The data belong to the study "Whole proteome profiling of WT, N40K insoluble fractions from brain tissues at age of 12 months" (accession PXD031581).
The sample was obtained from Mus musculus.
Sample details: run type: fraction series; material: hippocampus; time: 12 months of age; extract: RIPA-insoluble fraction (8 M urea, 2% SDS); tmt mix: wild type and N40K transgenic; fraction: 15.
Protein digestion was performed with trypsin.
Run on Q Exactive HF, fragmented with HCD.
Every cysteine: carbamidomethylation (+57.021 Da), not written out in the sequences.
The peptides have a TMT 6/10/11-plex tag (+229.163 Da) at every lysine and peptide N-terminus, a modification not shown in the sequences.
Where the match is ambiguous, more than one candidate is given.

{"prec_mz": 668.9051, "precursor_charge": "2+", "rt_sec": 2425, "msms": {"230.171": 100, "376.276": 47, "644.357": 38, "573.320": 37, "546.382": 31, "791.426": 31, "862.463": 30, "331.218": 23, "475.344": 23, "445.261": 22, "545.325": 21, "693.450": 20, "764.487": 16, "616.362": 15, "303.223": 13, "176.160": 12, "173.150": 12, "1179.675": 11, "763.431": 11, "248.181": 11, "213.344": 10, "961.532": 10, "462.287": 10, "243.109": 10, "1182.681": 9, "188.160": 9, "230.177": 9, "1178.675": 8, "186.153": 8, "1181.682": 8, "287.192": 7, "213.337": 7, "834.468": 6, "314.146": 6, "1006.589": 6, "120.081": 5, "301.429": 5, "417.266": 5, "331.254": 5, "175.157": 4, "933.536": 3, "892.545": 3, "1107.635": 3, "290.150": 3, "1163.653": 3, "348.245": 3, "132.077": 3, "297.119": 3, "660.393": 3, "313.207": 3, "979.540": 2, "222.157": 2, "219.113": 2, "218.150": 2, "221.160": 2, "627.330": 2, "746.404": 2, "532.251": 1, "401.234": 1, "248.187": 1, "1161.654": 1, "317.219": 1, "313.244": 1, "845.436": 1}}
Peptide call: TNQAFAVK (99%)
Mods: only the fixed ones | Chemical formula: C55[13C]8H103N13[15N]2O16 | Monoisotopic mass: 1335.7916 Da | Mass error: +3.0 ppm | Matched intensity: 75% | Bonds covered: 7 of 7 | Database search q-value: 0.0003 | Source protein: Ribosomal protein S6 kinase alpha-5 (Rps6ka5, Q8C050) | Protein positions: 447-454 | Neutral mass: 1335.796 Da
Assignments:
120.081 imm F
219.113 internal AF
230.171 tag ion
243.109 internal NQ
290.150 internal AFA
303.223 a1
314.146 internal NQA
331.218 b1
376.276 y1
417.266 a2
445.261 b2
475.344 y2
545.325 a3
546.382 y3
573.320 b3
616.362 a4
627.330 b4-17
644.357 b4
660.393 precursor-17(2+)
693.450 y4
763.431 a5
764.487 y5
791.426 b5
834.468 a6
845.436 b6-17
862.463 b6
892.545 y6
933.536 a7
961.532 b7
1006.589 y7